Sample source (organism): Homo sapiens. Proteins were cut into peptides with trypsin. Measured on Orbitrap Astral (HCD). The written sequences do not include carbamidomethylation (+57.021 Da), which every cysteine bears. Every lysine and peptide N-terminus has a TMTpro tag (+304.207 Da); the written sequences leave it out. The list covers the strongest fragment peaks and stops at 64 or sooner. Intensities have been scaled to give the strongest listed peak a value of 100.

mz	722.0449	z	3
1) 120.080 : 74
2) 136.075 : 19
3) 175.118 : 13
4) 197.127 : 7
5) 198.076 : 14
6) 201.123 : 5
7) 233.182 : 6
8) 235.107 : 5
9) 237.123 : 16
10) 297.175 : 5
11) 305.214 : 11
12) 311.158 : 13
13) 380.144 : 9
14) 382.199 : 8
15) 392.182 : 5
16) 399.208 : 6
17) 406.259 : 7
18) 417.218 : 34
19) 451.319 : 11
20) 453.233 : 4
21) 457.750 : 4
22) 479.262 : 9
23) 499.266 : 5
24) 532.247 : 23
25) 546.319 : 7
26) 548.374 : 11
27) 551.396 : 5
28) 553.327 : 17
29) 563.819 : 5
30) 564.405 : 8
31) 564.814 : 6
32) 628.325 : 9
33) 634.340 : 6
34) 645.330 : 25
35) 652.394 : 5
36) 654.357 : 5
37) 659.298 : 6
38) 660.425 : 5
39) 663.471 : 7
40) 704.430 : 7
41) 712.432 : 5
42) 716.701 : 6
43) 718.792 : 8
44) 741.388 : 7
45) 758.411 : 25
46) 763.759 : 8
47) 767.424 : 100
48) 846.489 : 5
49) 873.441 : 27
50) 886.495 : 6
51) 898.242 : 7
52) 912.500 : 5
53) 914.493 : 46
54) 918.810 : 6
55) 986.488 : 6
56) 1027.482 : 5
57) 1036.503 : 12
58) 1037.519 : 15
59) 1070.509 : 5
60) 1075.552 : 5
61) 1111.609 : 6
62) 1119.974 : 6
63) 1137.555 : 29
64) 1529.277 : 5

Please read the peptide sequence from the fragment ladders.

The precursor has m/z 722.0449 and charge 3+, which gives a neutral mass of 2163.113 Da.

From the C-terminus, the y series, with water plus one proton (19.018) as its origin:
y1 175.118: +156.100 = R
y3 417.218: +242.100 = maybe N + Q; order not shown
y4 532.247: +115.029 = D
y5 645.330: +113.083 = L/I
y6 758.411: +113.081 = L/I
y7 873.441: +115.030 = D
y8 1036.503: +163.062 = Y
y9 1137.555: +101.052 = T
Delta (MH+ - last y): 1026.57 = a stretch of undetermined residues

With a proton (1.007) as the starting point, the b ladder from the N-terminus reads:
b1 406.259: +405.252 = T with the terminal +304.21
b2 553.327: +147.068 = F
b3 652.394: +99.067 = V
b4 767.424: +115.030 = D
b5 914.493: +147.069 = F

b 914.493 plus y 1137.555 differs from the neutral mass plus two protons by 113.08 = L/I

Result: TFVDFLTYDLLD[gap 242.100]R, incomplete where a mass is shown. Each L may be isoleucine.

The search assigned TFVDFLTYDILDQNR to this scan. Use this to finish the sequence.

QN accounts for the 242.100 gap (calc. 242.102).
The peptide's calculated mass is 2163.117 Da.

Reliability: 99%
Peak annotations:
175.12: y1
417.22: y3
532.25: y4
645.33: y5
758.41: y6
873.44: y7
1036.50: y8
1137.56: y9
406.26: b1
553.33: b2
652.39: b3
767.42: b4
914.49: b5
399.21: y3-H2O
741.39: y6-NH3
886.50: a5
380.14: TYD internal
392.18: YDI internal
120.08: F immonium
136.08: Y immonium
305.21: cleaved tag